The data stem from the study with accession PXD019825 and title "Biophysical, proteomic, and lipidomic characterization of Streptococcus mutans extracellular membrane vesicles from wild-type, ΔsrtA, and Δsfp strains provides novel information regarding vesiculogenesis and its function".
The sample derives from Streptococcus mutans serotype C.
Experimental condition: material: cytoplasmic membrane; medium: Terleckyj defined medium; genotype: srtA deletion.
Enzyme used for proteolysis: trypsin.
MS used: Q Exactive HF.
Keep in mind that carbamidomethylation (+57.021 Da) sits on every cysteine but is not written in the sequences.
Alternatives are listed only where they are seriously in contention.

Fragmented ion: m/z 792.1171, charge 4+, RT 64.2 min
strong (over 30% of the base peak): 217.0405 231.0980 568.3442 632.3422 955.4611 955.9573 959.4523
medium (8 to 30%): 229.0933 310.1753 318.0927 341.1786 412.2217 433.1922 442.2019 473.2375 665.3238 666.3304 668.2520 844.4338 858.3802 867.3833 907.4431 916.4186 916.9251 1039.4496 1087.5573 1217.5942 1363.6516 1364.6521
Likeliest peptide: TEPATAAENNDAAPTNSFFEKDGKWYYK - 90%
Mods: none
Cleavages seen: 8 of 27
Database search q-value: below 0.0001
Neutral mass: 3164.439 Da
Stretches of unproven order: T1-E2, P3-A13, P14-F18, F19-E20, G23-W25, Y27-K28
Assignments: [(310.1753, "y2"), (473.2375, "y3"), (844.4338, "y6"), (959.4523, "y7"), (1087.5573, "y8"), (1363.6516, "y10"), (955.4611, "y15^2"), (231.0980, "b2"), (867.3833, "b9-H2O"), (341.1786, "internal PATA"), (955.9573, "y15^2 M+1"), (1364.6521, "y10 M+1")]